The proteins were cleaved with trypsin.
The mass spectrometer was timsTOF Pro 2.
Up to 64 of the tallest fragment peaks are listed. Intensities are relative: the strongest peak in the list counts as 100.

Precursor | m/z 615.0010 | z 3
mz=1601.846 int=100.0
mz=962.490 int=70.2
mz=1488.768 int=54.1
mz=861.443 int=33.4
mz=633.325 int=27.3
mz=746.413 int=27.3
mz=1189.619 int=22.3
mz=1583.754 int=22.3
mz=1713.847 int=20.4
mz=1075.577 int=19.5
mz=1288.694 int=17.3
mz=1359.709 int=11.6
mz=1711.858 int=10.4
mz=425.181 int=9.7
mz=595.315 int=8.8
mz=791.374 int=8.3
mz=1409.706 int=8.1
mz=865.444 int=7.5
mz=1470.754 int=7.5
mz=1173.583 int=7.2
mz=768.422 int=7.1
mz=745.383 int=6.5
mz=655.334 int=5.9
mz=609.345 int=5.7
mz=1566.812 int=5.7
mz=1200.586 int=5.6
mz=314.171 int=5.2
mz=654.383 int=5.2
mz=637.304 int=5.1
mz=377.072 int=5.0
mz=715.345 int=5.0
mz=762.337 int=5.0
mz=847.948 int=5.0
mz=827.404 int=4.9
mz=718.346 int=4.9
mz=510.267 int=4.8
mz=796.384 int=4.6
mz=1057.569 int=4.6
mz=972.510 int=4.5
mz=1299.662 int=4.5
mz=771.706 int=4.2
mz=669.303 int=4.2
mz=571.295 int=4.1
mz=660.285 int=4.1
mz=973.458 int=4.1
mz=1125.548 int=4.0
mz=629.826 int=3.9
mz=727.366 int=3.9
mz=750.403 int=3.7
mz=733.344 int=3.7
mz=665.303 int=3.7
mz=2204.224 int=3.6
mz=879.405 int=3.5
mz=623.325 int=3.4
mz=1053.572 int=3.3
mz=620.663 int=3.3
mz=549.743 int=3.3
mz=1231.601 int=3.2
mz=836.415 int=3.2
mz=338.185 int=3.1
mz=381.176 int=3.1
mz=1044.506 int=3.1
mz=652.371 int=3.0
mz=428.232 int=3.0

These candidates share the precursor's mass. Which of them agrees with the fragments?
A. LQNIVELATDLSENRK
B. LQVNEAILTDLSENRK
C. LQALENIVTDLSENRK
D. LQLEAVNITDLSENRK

D, peptide LQLEAVNITDLSENRK. How many b and y ions match? 6 for A, 9 for B, 7 for C and 14 for D.

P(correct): 99%
What each peak is: 633.33 = y(5), 746.41 = y(6), 861.44 = y(7), 962.49 = y(8), 1075.58 = y(9), 1189.62 = y(10), 595.32 = y(10)^2, 1288.69 = y(11), 1359.71 = y(12), 1488.77 = y(13), 1601.85 = y(14), 865.44 = y(15)^2, 654.38 = b(6), 768.42 = b(7), 1057.57 = y(9)-18, 1470.75 = y(13)-18, 750.40 = b(7)-18, 1409.71 = b(13)-17, 314.17 = internal LEA